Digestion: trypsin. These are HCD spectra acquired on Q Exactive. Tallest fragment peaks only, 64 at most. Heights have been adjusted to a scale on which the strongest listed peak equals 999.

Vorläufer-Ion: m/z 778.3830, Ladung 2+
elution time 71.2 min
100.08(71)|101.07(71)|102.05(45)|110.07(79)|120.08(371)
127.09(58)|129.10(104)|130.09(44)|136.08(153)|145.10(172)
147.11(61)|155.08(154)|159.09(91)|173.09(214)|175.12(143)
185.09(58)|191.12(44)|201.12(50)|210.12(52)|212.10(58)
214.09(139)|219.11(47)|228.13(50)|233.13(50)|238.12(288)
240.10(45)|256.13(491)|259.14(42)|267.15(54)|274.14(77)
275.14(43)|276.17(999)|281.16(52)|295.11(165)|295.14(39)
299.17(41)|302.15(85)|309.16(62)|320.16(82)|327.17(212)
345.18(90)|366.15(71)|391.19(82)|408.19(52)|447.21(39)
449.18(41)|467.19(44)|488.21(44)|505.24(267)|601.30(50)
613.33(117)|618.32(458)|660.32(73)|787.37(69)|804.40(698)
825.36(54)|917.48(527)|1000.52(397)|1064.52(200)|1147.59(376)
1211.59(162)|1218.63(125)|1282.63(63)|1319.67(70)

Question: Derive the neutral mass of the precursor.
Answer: 1554.751 Da. Working: subtract the proton mass 1.00728 from the m/z, then multiply by 2.

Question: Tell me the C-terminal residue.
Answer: R = arginine.

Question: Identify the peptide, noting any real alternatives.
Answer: {"ATTAFM[Oxidation]LWLNDTR": "99%"}

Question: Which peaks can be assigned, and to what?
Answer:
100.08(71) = none|101.07(71) = none|102.05(45) = none|110.07(79) = none|120.08(371) = imm F
127.09(58) = none|129.10(104) = none|130.09(44) = none|136.08(153) = none|145.10(172) = a2
147.11(61) = none|155.08(154) = b2-18|159.09(91) = imm W|173.09(214) = b2|175.12(143) = y1
185.09(58) = none|191.12(44) = int AF-28|201.12(50) = none|210.12(52) = none|212.10(58) = none
214.09(139) = none|219.11(47) = int AF|228.13(50) = int LN|233.13(50) = none|238.12(288) = none
240.10(45) = none|256.13(491) = b3-18|259.14(42) = y2-17|267.15(54) = none|274.14(77) = b3
275.14(43) = none|276.17(999) = y2|281.16(52) = none|295.11(165) = int FM[Oxidation]|295.14(39) = none
299.17(41) = none|302.15(85) = int TAF-18|309.16(62) = none|320.16(82) = int TAF|327.17(212) = b4-18
345.18(90) = b4|366.15(71) = int AFM[Oxidation]|391.19(82) = y3|408.19(52) = int FM[Oxidation]L|447.21(39) = int M[Oxidation]LW
449.18(41) = none|467.19(44) = none|488.21(44) = y4-17|505.24(267) = y4|601.30(50) = y5-17
613.33(117) = none|618.32(458) = y5|660.32(73) = none|787.37(69) = y6-17|804.40(698) = y6
825.36(54) = none|917.48(527) = y7|1000.52(397) = y8-64|1064.52(200) = y8|1147.59(376) = y9-64
1211.59(162) = y9|1218.63(125) = y10-64|1282.63(63) = y10|1319.67(70) = y11-64

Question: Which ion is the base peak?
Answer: The ion at m/z 276.17 is y2, corresponding to the last 2 residues (TR), charge 1+.

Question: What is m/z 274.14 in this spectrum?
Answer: m/z: 274.14 | Ion: b3 | Description: the first 3 residues (ATT), charge 1+

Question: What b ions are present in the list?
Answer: b2, b3 and b4.